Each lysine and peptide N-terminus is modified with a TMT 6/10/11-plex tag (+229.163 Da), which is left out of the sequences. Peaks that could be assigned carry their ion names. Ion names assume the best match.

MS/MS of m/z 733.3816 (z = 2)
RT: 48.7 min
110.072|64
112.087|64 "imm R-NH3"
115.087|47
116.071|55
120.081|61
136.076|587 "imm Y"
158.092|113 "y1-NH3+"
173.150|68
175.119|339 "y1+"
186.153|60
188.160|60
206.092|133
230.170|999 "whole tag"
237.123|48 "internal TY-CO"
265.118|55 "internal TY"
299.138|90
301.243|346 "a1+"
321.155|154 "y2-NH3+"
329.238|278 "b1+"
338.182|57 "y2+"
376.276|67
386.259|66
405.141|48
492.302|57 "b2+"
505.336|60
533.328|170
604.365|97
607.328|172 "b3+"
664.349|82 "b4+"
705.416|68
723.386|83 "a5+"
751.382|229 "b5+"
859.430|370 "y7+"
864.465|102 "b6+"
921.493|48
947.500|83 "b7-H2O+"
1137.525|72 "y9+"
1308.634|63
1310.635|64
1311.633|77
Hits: {"VYDGSLTYYR": "99%"}
PTMs: only the fixed ones; Error: +2.4 ppm; Intensity explained: 75%; Bonds covered: 8 of 9; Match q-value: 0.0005; Source protein: Alginate lyase 2 domain-containing protein (KIW84_052050, A0A9D4WR29); Neutral mass: 1464.749 Da

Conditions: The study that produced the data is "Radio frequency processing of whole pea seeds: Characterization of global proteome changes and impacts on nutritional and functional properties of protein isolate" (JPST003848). The origin of the sample is Lathyrus oleraceus subsp. oleraceus. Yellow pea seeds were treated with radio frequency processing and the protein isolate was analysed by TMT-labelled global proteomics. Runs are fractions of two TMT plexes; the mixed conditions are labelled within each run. Sample conditions: material: seed protein isolate. Protein cleavage by trypsin. Acquired on Q Exactive with HCD.